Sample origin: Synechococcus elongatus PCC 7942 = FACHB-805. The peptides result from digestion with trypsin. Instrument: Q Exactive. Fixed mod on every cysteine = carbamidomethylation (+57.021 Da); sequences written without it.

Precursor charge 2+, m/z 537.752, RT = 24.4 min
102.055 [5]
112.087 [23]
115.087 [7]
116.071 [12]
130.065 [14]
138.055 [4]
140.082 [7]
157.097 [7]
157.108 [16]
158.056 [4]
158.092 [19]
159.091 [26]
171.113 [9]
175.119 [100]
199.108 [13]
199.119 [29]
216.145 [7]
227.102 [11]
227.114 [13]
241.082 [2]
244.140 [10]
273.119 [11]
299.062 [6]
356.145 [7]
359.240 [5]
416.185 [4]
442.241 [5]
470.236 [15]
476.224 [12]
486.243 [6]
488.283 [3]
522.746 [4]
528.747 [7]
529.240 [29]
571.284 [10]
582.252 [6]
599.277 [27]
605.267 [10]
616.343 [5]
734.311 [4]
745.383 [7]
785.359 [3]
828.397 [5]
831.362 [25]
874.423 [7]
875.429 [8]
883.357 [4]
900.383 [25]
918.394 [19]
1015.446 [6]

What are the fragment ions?
| m/z | ion |
|---|---|
| 102.055 | imm E |
| 112.087 | imm R-NH3 |
| 157.108 | y1-H2O |
| 158.092 | y1-NH3 |
| 159.091 | imm W |
| 175.119 | y1 |
| 199.108 | internal PE-CO |
| 216.145 | a2 |
| 227.102 | internal PE |
| 227.114 | b2-NH3 |
| 244.140 | b2 |
| 273.119 | y2-NH3 |
| 356.145 | internal PEE |
| 416.185 | y6²⁺ |
| 442.241 | a4 |
| 470.236 | b4 |
| 476.224 | y3 |
| 528.747 | precursor-H2O²⁺ |
| 529.240 | precursor-NH3²⁺ |
| 571.284 | a5 |
| 582.252 | b5-NH3 |
| 599.277 | b5 |
| 605.267 | y4 |
| 734.311 | y5 |
| 785.359 | b6 |
| 831.362 | y6 |
| 883.357 | b7-NH3 |
| 900.383 | b7 |
| 918.394 | y7 |

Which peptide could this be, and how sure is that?
RSPEEWDR
Match confidence: 99%